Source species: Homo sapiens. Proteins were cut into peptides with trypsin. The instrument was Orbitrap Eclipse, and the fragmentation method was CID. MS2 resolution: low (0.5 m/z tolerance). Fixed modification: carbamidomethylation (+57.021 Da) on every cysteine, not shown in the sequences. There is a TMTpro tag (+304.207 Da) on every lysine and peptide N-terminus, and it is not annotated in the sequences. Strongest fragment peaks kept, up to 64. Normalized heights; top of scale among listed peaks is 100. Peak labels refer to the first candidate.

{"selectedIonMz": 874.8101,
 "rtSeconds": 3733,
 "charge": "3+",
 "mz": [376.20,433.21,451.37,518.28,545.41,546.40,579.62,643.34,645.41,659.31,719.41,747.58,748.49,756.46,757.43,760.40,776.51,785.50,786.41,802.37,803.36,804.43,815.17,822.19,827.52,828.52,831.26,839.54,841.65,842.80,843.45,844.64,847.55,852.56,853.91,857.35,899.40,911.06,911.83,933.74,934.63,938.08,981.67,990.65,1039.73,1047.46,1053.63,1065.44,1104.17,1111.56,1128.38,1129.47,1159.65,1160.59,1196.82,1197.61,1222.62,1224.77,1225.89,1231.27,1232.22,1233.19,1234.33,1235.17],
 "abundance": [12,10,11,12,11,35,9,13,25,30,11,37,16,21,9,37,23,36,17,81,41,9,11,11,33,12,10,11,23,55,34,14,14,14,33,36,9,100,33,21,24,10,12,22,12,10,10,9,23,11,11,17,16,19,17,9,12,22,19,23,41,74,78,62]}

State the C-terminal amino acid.
Arginine (R)

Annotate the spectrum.
545.41 [y4], 802.37 [y7], 1128.38 [y10], 785.50 [y14 2+], 990.65 [y18 2+], 1047.46 [y19 2+], 643.34 [b3], 756.46 [b4], 827.52 [b5], 1053.63 [b7], 853.91 [b13 2+], 911.06 [b14 2+], 1039.73 [b17 2+], 1104.17 [b18 2+], 1160.59 [b19 2+], 1224.77 [b20 2+], 899.40 [y8-H2O], 1111.56 [y20 2+ or y10-NH3], 757.43 [b4 M+1], 803.36 [y7 M+1], 828.52 [b5 M+1]

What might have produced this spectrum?
PQLLAPETALRPNDGAEELQR
Reliability: 0.99

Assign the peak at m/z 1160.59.
The peak at m/z 1160.59 is the ion b19 2+, which here means the first 19 residues (PQLLAPETALRPNDGAEEL), charge 2+.

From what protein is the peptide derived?
Sterile alpha motif domain-containing protein 11 (SAMD11, Q96NU1), residues 373 to 393.

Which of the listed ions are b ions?
b3, b4, b5, b7, b13, b14, b17, b18, b19 and b20.

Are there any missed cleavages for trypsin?
None present.